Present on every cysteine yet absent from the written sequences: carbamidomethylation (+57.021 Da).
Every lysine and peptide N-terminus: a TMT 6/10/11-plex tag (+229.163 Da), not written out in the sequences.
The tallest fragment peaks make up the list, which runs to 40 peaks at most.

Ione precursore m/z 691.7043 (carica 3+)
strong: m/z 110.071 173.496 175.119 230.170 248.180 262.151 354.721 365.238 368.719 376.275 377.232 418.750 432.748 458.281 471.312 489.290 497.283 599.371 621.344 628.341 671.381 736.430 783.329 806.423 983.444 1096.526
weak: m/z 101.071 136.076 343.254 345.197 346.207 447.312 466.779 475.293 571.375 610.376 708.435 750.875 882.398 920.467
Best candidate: LQQHQLITVTMSSDSR - almost certain, 99%
Modified residues: only the fixed ones | Precursor error: +1.1 ppm | Bonds covered: 11 of 15 | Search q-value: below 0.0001 | Measured neutral mass: 2072.091 Da | Residues whose order the peaks leave open: T10-D14
Peaks accounted for: 101.07 [imm. Q] | 110.07 [imm. H] | 175.12 [y1] | 230.17 [cleaved tag] | 262.15 [y2] | 343.25 [b1] | 368.72 [b4(2+)] | 432.75 [b5(2+)] | 471.31 [b2] | 489.29 [b6(2+)] | 571.38 [a3] | 599.37 [b3] | 708.44 [a4] | 736.43 [b4] | 783.33 [y7] | 882.40 [y8] | 983.44 [y9] | 1096.53 [y10]

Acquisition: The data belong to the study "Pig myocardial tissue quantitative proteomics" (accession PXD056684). This one is from Sus scrofa domesticus. The study asks how low cumulative doses of doxorubicin affect the myocardium of pigs with pre-existing left ventricular pressure overload from aortic banding. Sixteen pigs were split into control, doxorubicin, banding and banding plus doxorubicin groups, and the heart tissue was analysed by TMT10plex quantitative proteomics, with groups mixed within each multiplex run. Conditions of this sample: strain: Large White; material: myocardial tissue. The digesting enzyme was trypsin. Instrument used: Orbitrap Fusion. Fragmentation used: HCD.